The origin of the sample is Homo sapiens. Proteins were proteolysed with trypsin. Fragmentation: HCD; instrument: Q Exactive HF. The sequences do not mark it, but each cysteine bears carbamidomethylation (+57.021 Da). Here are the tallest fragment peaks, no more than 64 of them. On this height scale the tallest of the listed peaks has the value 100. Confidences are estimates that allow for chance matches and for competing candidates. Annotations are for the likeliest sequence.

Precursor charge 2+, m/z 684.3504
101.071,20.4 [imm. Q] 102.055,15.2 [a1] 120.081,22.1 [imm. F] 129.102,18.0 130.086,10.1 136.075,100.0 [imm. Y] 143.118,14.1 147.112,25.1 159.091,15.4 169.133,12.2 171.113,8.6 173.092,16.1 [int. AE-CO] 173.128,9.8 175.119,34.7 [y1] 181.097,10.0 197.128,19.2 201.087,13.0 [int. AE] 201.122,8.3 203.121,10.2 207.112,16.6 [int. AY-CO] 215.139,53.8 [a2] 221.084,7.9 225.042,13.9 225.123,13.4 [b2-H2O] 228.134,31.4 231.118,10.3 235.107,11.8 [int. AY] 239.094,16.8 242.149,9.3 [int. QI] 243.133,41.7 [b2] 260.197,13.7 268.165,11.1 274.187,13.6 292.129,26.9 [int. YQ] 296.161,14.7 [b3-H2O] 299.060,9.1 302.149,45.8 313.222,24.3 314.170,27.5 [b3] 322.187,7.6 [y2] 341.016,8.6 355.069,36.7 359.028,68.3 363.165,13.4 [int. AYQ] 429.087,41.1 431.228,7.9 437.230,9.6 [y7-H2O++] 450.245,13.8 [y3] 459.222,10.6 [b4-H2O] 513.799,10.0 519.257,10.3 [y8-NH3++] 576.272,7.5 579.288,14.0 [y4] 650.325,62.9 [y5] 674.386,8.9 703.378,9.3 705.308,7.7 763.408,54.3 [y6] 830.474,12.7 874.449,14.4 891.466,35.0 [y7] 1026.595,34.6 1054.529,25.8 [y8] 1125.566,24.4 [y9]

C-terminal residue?
Arginine, written R.

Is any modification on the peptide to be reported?
No reportable modification.

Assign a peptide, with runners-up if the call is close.
ELAYQIAEQFR
Reliability: 99%

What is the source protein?
Probable ATP-dependent RNA helicase DDX49 (DDX49, Q9Y6V7), residues 81 to 91.

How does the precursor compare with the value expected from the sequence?
A theoretical m/z of 684.3513 puts the error at -1.4 ppm.

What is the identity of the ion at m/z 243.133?
What appears at m/z 243.133 is b2, namely the first 2 residues (EL), charge 1+.

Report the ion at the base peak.
m/z 136.075 is identified as imm. Y, representing the immonium ion of tyrosine.